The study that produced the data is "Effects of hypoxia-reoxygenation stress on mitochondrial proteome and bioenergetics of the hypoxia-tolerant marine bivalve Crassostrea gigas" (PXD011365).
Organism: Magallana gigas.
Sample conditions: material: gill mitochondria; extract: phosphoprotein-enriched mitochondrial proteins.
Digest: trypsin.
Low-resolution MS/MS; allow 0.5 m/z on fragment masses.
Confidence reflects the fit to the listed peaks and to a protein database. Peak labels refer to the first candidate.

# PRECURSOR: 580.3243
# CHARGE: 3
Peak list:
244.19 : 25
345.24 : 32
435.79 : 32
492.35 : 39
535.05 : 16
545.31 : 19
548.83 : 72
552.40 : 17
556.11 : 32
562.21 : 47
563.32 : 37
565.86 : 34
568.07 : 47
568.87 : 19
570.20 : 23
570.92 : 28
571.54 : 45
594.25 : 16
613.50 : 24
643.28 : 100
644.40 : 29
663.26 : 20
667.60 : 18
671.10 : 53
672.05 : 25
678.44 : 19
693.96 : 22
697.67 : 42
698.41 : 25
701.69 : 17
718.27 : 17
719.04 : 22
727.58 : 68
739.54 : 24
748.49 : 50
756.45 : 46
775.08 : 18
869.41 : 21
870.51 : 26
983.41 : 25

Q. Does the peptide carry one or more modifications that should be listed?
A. No, none to report.

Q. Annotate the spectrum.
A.
- y2 +PK, 244.19
- y3 +T, 345.24
- y7, 756.45
- y8 +N, 870.51
- y8 2+, 435.79
- y11 2+ +EII, 613.50
- y12 2+ +D, 671.10
- y13 2+ +L, 727.58
- b8, 869.41
- b9 +N, 983.41
- b13 2+, 697.67
- b14 2+ +T, 748.49
- y14-H2O 2+, 775.08
- b9 2+ or y9 2+, 492.35
- y10 2+ or b10 2+, 548.83
- b6 or y6, 643.28

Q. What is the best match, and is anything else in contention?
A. GDILDEIINLGQLTPK
Confidence in the match: very high

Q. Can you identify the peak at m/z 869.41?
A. The ion b8 accounts for m/z 869.41: the first 8 residues (GDILDEII), charge 1+.

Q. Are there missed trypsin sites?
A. None present.

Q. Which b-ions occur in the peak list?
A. b8, b9, b13 and b14.

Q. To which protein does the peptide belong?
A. Dynamin-like GTPase OPA1, mitochondrial (CGI_10012557, K1QAA1), residues 631 to 646 (not unique: other genes encoding it, 3).